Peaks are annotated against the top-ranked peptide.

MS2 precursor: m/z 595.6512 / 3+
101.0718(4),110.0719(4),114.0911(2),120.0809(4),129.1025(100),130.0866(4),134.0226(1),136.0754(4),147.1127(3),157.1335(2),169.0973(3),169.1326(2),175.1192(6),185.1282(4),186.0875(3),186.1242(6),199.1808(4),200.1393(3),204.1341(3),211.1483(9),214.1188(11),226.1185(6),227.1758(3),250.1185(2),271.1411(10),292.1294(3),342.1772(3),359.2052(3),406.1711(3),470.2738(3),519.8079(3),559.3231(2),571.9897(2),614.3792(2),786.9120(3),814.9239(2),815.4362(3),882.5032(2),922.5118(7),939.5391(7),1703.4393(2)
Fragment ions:
101.0718: Q immonium
129.1025: a1
136.0754: Y immonium
175.1192: y1
186.0875: int AN
186.1242: a2
214.1188: b2
271.1411: b3
292.1294: int YQ
342.1772: b4
359.2052: y3
406.1711: int NYQ
470.2738: y8(2+)
519.8079: y9(2+)
614.3792: y5
814.9239: y15(2+)
922.5118: y8-NH3
939.5391: y8
Peptide: (+57.02)-VGGANYQVPVEVRPSR
Reliability: 0.85
Alternatives: another sequence or form, 0.15
Calculated mass: 1783.9329 Da
Matched intensity: 71%
Bond coverage: 9 of 15
Protein: Small ribosomal subunit protein uS7 (rpsG, Q0K610)
Observed mass: 1783.932 Da

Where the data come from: Source species: Cupriavidus necator H16. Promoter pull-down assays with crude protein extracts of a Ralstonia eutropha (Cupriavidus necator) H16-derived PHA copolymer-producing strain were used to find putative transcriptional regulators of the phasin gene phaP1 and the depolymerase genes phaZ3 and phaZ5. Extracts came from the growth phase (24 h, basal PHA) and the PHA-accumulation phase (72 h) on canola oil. The sample: strain: Re2058/pCB113 (derived from H16); material: promoter pull-down eluate from crude protein extract; medium: mineral salts medium with canola oil and urea; treatment: promoter DNA pull-down. Digest: trypsin. The peptides were measured on Q Exactive HF. Fragment m/z values are singly charged equivalents where a charge could be assigned, and as recorded otherwise.